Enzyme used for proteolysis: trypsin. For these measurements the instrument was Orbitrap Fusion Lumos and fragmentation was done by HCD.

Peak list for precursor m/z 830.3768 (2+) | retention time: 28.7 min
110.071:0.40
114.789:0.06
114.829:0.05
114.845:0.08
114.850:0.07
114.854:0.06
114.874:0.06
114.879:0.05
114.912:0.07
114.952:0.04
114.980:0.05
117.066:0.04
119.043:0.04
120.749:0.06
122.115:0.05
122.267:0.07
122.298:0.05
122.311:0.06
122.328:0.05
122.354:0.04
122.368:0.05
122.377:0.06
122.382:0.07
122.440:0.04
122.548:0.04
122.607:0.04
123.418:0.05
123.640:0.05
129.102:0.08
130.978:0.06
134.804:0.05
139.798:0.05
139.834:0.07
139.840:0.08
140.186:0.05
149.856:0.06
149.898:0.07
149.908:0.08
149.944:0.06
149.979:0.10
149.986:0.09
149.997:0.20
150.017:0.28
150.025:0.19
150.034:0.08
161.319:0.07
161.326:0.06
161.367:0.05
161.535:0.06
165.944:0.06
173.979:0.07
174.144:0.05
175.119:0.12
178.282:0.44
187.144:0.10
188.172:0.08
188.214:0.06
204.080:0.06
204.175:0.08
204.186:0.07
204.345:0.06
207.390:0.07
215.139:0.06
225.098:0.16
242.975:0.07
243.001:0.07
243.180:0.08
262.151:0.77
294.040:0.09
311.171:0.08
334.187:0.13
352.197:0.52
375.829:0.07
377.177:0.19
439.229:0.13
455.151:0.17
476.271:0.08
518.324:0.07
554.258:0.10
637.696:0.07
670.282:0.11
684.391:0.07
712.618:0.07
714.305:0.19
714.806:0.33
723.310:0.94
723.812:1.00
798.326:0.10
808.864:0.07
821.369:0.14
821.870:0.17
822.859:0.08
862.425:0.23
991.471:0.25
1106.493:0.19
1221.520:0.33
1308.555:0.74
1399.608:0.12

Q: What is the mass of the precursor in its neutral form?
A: The expression (m/z − 1.00728) × 2 evaluates to 1658.739 Da.

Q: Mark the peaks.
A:
m/z 175.119: y1 +R
m/z 262.151: y2 +S
m/z 377.177: y3 +D
m/z 862.425: y8
m/z 991.471: y9 +E
m/z 1106.493: y10 +D
m/z 1221.520: y11 +D
m/z 1308.555: y12 +S
m/z 723.310: y13++ +H
m/z 215.139: b2 +TL
m/z 352.197: b3 +H
m/z 439.229: b4 +S
m/z 554.258: b5 +D
m/z 798.326: b7 +DE
m/z 714.305: y13-H2O++
m/z 334.187: b3-H2O
m/z 187.144: a2
m/z 821.369: p-H2O++
m/z 225.098: int HS
m/z 455.151: int HSDD
m/z 110.071: Imm-H
m/z 723.812: y13++ isotope
m/z 821.870: p-H2O++ isotope

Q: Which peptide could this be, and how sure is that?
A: TLHSDDEGTVLDDSR
Confidence in the match: 0.99
Also possible: -

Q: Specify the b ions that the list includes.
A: b2, b3, b4, b5 and b7.

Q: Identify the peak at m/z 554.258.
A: Ion b5 is the peak at m/z 554.258: the first 5 residues (TLHSD), charge 1+.

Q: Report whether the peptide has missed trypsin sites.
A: None present.